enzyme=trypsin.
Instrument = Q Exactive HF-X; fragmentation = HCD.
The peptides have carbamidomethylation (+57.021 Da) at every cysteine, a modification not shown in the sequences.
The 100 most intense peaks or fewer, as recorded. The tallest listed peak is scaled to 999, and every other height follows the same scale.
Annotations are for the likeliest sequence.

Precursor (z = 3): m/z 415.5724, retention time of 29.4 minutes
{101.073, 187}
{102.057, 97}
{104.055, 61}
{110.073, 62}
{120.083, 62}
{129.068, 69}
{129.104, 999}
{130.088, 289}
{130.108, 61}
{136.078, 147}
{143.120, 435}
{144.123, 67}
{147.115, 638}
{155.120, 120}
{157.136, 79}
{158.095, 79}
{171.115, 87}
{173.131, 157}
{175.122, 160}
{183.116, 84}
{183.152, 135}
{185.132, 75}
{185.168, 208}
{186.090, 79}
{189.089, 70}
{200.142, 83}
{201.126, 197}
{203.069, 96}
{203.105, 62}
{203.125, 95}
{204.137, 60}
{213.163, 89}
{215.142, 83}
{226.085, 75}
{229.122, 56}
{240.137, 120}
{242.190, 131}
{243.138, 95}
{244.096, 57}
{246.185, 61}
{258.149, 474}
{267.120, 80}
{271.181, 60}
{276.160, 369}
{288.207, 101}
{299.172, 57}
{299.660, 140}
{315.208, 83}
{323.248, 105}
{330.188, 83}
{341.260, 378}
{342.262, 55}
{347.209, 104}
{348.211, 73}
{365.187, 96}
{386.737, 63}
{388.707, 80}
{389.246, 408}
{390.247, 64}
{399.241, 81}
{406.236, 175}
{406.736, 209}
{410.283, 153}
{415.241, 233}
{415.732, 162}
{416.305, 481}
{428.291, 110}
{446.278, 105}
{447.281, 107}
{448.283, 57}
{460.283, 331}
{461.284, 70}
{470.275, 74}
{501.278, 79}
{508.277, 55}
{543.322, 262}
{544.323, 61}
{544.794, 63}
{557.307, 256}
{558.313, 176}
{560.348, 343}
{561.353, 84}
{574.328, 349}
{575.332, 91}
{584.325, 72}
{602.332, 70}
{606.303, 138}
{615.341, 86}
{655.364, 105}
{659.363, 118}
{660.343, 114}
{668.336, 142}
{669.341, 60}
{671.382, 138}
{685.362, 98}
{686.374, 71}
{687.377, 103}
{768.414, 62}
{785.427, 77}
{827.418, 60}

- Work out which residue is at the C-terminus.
  That is lysine (K).

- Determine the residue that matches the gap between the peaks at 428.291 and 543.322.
  Gap: 115.031 | Match: aspartate (D) | Residue mass: 115.027

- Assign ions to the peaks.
  147.115 y(1)
276.160 y(2)
389.246 y(3)
460.283 y(4)
574.328 y(5)
242.190 b(2)
341.260 b(3)
428.291 b(4)
543.322 b(5)
671.382 b(6)
785.427 b(7)
129.104 y(1)-H2O
130.088 y(1)-NH3
258.149 y(2)-H2O
557.307 y(5)-NH3
685.362 y(6)-NH3
323.248 b(3)-H2O
410.283 b(4)-H2O
101.073 Q immonium
102.057 E immonium
130.108 y(1)-H2O 13C
342.262 b(3) 13C
390.247 y(3) 13C
461.284 y(4) 13C
544.323 b(5) 13C
558.313 y(5)-NH3 13C
575.332 y(5) 13C

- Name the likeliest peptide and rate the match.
  KLVSDQNALEK, 99%